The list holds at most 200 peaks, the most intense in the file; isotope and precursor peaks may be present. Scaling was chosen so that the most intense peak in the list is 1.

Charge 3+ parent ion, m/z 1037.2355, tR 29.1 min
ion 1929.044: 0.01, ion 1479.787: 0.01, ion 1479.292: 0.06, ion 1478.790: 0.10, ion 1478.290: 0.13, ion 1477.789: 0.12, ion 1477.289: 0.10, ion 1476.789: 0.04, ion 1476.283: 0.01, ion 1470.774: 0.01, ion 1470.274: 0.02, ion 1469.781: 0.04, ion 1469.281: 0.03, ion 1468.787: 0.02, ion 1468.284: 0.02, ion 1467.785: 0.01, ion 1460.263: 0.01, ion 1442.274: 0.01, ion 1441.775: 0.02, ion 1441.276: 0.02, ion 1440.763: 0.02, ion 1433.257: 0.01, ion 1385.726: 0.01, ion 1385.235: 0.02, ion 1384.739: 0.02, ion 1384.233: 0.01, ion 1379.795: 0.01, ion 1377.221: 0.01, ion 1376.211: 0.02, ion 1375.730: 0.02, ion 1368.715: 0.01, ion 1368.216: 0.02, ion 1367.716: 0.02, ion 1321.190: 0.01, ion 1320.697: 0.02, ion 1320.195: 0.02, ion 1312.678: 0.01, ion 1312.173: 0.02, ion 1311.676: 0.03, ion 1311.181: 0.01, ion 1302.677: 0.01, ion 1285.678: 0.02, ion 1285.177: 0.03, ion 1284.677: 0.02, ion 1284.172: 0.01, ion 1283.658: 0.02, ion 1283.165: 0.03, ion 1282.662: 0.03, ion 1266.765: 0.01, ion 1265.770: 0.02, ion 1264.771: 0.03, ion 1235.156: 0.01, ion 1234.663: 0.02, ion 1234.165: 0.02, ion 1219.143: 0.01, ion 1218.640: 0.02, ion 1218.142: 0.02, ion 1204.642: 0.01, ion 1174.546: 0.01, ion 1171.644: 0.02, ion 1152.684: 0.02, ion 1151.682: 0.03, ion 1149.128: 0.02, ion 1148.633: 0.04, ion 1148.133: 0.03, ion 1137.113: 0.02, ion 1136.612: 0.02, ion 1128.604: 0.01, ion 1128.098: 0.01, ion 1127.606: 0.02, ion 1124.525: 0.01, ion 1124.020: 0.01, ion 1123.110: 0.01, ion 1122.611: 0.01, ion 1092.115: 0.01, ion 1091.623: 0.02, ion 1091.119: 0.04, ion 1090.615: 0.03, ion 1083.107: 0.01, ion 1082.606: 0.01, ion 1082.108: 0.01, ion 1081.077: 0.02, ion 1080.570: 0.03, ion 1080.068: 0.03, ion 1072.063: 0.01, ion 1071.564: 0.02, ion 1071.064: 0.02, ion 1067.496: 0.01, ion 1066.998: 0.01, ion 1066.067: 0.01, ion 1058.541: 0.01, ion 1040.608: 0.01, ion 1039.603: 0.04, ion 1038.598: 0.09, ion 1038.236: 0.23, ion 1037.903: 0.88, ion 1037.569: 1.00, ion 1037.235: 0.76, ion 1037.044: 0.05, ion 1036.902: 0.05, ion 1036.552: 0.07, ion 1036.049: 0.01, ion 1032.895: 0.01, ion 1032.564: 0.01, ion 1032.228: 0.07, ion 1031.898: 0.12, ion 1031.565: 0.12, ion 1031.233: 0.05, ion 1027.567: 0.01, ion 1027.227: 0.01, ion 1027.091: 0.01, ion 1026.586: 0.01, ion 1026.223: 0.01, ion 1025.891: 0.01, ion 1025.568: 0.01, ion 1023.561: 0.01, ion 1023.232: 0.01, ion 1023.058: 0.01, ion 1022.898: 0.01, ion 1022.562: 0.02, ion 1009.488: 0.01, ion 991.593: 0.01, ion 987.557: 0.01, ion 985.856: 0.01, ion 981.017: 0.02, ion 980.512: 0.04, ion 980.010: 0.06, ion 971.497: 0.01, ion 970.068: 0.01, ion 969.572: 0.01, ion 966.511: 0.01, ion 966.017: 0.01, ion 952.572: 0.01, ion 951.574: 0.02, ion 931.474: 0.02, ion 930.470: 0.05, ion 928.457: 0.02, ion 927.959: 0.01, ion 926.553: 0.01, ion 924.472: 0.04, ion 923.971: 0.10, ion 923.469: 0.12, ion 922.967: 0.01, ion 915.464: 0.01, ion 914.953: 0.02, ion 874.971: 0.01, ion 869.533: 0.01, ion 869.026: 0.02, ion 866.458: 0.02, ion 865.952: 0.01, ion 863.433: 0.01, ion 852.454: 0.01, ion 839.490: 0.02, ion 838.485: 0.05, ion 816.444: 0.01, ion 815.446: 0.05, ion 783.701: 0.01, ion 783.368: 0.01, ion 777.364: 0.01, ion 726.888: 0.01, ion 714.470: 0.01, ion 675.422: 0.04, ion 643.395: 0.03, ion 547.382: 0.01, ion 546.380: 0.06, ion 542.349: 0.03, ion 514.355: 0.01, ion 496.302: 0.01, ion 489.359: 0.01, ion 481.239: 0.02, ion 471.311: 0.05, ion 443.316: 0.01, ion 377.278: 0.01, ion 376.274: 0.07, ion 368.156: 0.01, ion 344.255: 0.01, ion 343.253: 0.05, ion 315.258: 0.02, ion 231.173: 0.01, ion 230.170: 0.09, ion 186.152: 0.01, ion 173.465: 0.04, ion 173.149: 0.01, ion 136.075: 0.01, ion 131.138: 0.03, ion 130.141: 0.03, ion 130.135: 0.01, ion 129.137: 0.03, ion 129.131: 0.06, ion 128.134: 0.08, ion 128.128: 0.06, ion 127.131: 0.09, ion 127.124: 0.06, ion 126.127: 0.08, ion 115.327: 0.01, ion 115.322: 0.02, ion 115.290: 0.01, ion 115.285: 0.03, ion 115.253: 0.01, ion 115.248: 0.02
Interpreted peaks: 376.274 y1; 489.359 y2; 546.380 y3; 675.422 y4; 838.485 y5; 951.574 y6; 1151.682 y8; 1264.771 y9; 1379.795 y10; 869.026 y11++; 969.572 y13++; 1026.586 y14++; 1090.615 y15++; 1148.133 y16++; 1234.165 y18++; 1320.195 y20++; 1384.233 y21++; 343.253 b1; 471.311 b2; 542.349 b3; 643.395 b4; 815.446 b6; 930.470 b7; 865.952 b12++; 923.469 b13++; 980.010 b14++; 1080.068 b16++; 1136.612 b17++; 1218.142 b18++; 1282.662 b19++; 1311.181 b20++; 1367.716 b21++; 1082.108 y15-NH3++; 1311.676 y20-NH3++; 914.953 b13-NH3++; 971.497 b14-NH3++; 1071.064 b16-H2O++; 1127.606 b17-H2O++; 315.258 a1; 443.316 a2; 514.355 a3; 1031.233 precursor-H2O+++; 1031.565 precursor-NH3+++; 1037.235 precursor+++; 136.075 immonium Y; 230.170 tag ion; 126.127 reporter; 127.124 reporter; 127.131 reporter; 128.128 reporter; 128.134 reporter; 129.131 reporter; 129.137 reporter; 130.135 reporter; 130.141 reporter; 131.138 reporter; 231.173 tag ion isotope; 344.255 b1 isotope; 377.278 y1 isotope; 547.382 y3 isotope; 816.444 b6 isotope; 839.490 y5 isotope; 866.458 b12++ isotope; 869.533 y11++ isotope; 923.971 b13++ isotope; 924.472 b13++ 2nd isotope; 931.474 b7 isotope; 952.572 y6 isotope; 970.068 y13++ isotope; 980.512 b14++ isotope; 981.017 b14++ 2nd isotope; 1027.091 y14++ isotope; 1031.898 precursor-NH3+++ isotope; 1032.228 precursor-NH3+++ 2nd isotope; 1032.564 precursor-NH3+++ 3rd isotope; 1037.569 precursor+++ isotope; 1037.903 precursor+++ 2nd isotope; 1038.236 precursor+++ 3rd isotope; 1071.564 b16-H2O++ isotope; 1072.063 b16-H2O++ 2nd isotope; 1080.570 b16++ isotope; 1081.077 b16++ 2nd isotope; 1082.606 y15-NH3++ isotope; 1083.107 y15-NH3++ 2nd isotope; 1091.119 y15++ isotope; 1091.623 y15++ 2nd isotope; 1137.113 b17++ isotope; 1148.633 y16++ isotope; 1149.128 y16++ 2nd isotope; 1152.684 y8 isotope; 1218.640 b18++ isotope; 1219.143 b18++ 2nd isotope; 1234.663 y18++ isotope; 1235.156 y18++ 2nd isotope; 1265.770 y9 isotope; 1266.765 y9 2nd isotope; 1283.165 b19++ isotope; 1283.658 b19++ 2nd isotope; 1312.173 y20-NH3++ isotope; 1312.678 y20-NH3++ 2nd isotope; 1320.697 y20++ isotope; 1321.190 y20++ 2nd isotope; 1368.216 b21++ isotope; 1368.715 b21++ 2nd isotope; 1384.739 y21++ isotope; 1385.235 y21++ 2nd isotope; 1385.726 y21++ 3rd isotope
Proposed peptides:
#1 (+229.16)-LQATGDDQNSNK(+229.16)DLISLYEGIK(+229.16) - 99%
Elemental formula: C127[13C]12H228N31[15N]3O45 | Monoisotopic mass: 3108.6911 Da | From protein: GrpE protein homolog (CTHT_0016060, G0S257) | Protein positions: 169-190 | Protein's organism: Chaetomium thermophilum | Neutral mass: 3108.685 Da | Stretches of unproven order: G5-D6, S10-N11, I15-S16

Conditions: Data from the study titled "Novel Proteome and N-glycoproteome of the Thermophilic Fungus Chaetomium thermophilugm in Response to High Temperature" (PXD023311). Material from Thermochaetoides thermophila was analysed. Sample details: strain: CGMCC 3.17990; material: mycelium; medium: CCM medium; time: 3 days growth; temperature: 30, 50 and 55 °C mixed in one TMT set; fraction: 3. Protein digestion was performed with trypsin. Instrument and fragmentation method: Q Exactive Plus, HCD.